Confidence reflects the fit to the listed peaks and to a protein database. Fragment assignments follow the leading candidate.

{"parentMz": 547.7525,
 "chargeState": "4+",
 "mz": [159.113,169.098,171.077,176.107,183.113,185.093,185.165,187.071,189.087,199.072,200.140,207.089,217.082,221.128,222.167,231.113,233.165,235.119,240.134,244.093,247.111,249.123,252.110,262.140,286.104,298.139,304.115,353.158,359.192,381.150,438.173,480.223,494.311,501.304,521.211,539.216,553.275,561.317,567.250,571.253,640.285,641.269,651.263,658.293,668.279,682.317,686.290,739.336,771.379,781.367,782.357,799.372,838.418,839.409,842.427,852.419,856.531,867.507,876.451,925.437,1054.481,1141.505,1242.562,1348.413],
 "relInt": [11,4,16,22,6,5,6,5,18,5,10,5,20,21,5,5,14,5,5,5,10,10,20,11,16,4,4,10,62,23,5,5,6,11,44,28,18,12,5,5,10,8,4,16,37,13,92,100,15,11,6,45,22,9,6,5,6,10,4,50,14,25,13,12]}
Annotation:
- y7, 739.336
- b6, 686.290
- y3, 359.192
- y9, 925.437
- b7, 799.372
- b5-18, 521.211
- b6-18, 668.279
- b5, 539.216
- y11, 1141.505
- b3, 381.150
- y8, 838.418
- TF-28 internal, 221.128
- SE internal, 217.082
- b2, 252.110
- TS internal, 189.087
- y5, 553.275
- SES-18 internal, 286.104
- TS-18 internal, 171.077
- a6, 658.293
- a7, 771.379
- y10, 1054.481
- y12, 1242.562
- y6, 682.317
- y2, 262.140
- b7-18, 781.367
- a3, 353.158
- TF internal, 249.123
- b7-17, 782.357
- TF-18 internal, 231.113
- EG internal, 187.071
- y11^2+, 571.253
- NE internal, 244.093
- b4, 438.173
- SE-18 internal, 199.072
- HP internal, 235.119
- y5^3+, 185.093
- SES internal, 304.115
Rank 1: HNEGTFLFTSESVGEGHPDK
Certainty: almost certain, 99%
Next best: -
Mods: none; Formula: C95H138N26O34; Error: -2.7 ppm; Bonds covered: 16 of 19; Observed mass: 2186.981 Da; Order taken from the database: H1-N2, G16-H17, D19-K20

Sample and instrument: Sampled organism(s): Verticillium dahliae JR2. The protein sample was treated with trypsin for digestion. MS/MS acquired on Q Exactive HF. Peaks come from MaxQuant's processed lists, in which most multiply charged fragments are given as 1+.